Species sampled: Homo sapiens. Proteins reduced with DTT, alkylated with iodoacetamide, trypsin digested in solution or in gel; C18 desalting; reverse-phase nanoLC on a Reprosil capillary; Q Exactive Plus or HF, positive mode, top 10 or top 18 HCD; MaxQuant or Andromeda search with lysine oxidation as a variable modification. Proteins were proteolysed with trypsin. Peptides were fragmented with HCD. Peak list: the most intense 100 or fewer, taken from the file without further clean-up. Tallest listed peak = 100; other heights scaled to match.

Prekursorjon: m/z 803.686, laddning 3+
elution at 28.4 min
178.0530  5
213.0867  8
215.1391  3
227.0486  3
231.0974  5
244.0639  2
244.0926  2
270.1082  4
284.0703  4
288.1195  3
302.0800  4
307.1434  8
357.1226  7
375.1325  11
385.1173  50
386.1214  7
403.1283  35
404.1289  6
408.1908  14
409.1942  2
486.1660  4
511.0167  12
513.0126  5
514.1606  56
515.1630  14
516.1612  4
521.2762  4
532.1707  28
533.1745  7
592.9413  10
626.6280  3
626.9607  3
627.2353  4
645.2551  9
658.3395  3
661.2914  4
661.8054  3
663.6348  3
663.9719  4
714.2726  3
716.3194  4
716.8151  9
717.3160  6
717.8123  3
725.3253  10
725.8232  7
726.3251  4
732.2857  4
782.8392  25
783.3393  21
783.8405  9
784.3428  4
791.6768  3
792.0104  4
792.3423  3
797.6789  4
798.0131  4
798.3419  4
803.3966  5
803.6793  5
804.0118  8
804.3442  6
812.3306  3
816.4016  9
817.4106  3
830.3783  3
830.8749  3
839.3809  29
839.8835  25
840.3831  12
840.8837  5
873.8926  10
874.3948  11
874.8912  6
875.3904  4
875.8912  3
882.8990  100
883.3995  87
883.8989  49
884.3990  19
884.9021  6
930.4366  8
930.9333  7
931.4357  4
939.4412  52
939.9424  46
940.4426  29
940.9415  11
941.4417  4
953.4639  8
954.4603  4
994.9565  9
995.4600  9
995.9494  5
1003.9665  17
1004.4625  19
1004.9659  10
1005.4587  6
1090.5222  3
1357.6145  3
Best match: C(pyrocam)TGTELSLDQC(cam)AHHGTHITC(cam)K
P(correct): 75%
Neutral mass: 2408.036 Da
Fragment annotation:
internal TE-H2O	213.0867
internal IT	215.1391
b2-H2O	227.0486
internal TE	231.0974
internal DQ	244.0926
internal GTE-H2O	270.1082
b3-H2O	284.0703
internal GTE	288.1195
b3	302.0800
y2	307.1434
a4	375.1325
b4-H2O	385.1173
b4-H2O iso1	386.1214
b4	403.1283
b4 iso1	404.1289
y3	408.1908
y3 iso1	409.1942
b5-H2O	514.1606
b5-H2O iso1	515.1630
y4	521.2762
b5	532.1707
b5 iso1	533.1745
b6	645.2551
y5	658.3395
y11^2	661.2914
b7-H2O	714.2726
y12-H2O^2	716.3194
y12-NH3^2	716.8151
y12-NH3^2 iso1	717.3160
y12-NH3^2 iso2	717.8123
y12^2	725.3253
y12^2 iso1	725.8232
y12^2 iso2	726.3251
b7	732.2857
y13^2	782.8392
y13^2 iso1	783.3393
y13^2 iso2	783.8405
y13^2 iso3	784.3428
parent-H2O^3	797.6789
parent-H2O^3 iso1	798.0131
parent-H2O^3 iso2	798.3419
parent^3	803.6793
parent^3 iso1	804.0118
parent^3 iso2	804.3442
y7	816.4016
y7 iso1	817.4106
y14-H2O^2	830.3783
y14-H2O^2 iso1	830.8749
y14^2	839.3809
y14^2 iso1	839.8835
y14^2 iso2	840.3831
y14^2 iso3	840.8837
y15-H2O^2	873.8926
y15-H2O^2 iso1	874.3948
y15-H2O^2 iso2	874.8912
y15-H2O^2 iso3	875.3904
y15^2	882.8990
y15^2 iso1	883.3995
y15^2 iso2	883.8989
y15^2 iso3	884.3990
y16-H2O^2	930.4366
y16-H2O^2 iso1	930.9333
y16-H2O^2 iso2	931.4357
y16^2	939.4412
y16^2 iso1	939.9424
y16^2 iso2	940.4426
y16^2 iso3	940.9415
y8	953.4639
y8 iso1	954.4603
y17-H2O^2	994.9565
y17-H2O^2 iso1	995.4600
y17^2	1003.9665
y17^2 iso1	1004.4625
y17^2 iso2	1004.9659
y17^2 iso3	1005.4587
y9	1090.5222